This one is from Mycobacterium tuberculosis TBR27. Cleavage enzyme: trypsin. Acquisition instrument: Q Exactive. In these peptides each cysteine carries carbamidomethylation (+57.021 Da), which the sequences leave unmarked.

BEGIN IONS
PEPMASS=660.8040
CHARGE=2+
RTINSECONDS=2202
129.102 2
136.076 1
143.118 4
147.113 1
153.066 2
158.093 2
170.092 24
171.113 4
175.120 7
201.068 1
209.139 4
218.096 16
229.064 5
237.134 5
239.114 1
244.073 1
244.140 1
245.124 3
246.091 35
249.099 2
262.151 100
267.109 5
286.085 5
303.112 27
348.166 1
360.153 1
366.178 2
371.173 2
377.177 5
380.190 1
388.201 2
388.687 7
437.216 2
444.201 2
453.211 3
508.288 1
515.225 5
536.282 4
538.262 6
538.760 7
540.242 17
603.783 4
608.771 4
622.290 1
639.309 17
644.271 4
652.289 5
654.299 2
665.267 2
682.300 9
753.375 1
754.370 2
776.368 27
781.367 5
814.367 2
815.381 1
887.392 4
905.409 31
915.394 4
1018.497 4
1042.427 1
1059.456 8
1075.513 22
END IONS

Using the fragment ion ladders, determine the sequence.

Since the precursor at m/z 660.8040 has charge 2+, its neutral mass is 1319.593 Da.

From the C-terminus, the y series, with water plus one proton (19.018) as its origin:
y1 175.120: +156.102 = R
y2 262.151: +87.031 = S
y3 377.177: +115.026 = D
y4 540.242: +163.065 = Y
y5 639.309: +99.067 = V
y6 776.368: +137.059 = H
y7 905.409: +129.041 = E
y8 1018.497: +113.088 = L/I
y9 1075.513: +57.016 = G
Mass difference, last y ion to MH+: 245.09 = maybe M + N; order not shown

The b ions, taken from the N-terminus, build up from a proton (1.007):
b2 246.091: +245.084 = maybe M + N; order not shown
b3 303.112: +57.021 = G
b 682.300: +379.188 = residues not identified by this step
b 781.367: +99.067 = V
b 1059.456: +278.089 = maybe D + Y, or F + M, or M + M(+15.99); order not shown
End of the b ladder to MH+ - H2O: 243.13 = maybe D + K, or R + S; order not shown

Together the steps give [245.084 Da]GLEHVYDSR, with each open stretch written as its mass. L = Leu or Ile.

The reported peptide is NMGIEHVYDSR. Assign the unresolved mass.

245.084 Da is NM, whose residues add up to 245.083.
Whole peptide: calculated 1319.593 Da, measured 1319.593.

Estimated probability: 99%
Fragment matches:
262.151 y2
246.091 b2
905.409 y7
303.112 b3
776.368 y6
1075.513 y9
540.242 y4
639.309 y5
218.096 a2
682.300 b6
1059.456 b9
175.120 y1
538.760 y9++ isotope
388.687 y6++
538.262 y9++
781.367 b7
286.085 b3-NH3
377.177 y3
515.225 HVYD internal
229.064 b2-NH3
652.289 precursor-NH3++
237.134 HV internal
267.109 EH internal
1018.497 y8
887.392 y7-H2O
209.139 HV-CO internal
143.118 GI-CO internal
171.113 GI internal
603.783 y10++
453.211 y7++
245.124 y2-NH3
249.099 EH-H2O internal
366.178 EHV internal
444.201 y7-H2O++
437.216 GIEH internal
665.267 b6-NH3
158.093 y1-NH3
654.299 a6
360.153 y3-NH3
1042.427 b9-NH3
136.076 immonium Y
753.375 a7
380.190 IEH internal
622.290 y5-NH3
244.140 y2-H2O
348.166 EHV-H2O internal
239.114 EH-CO internal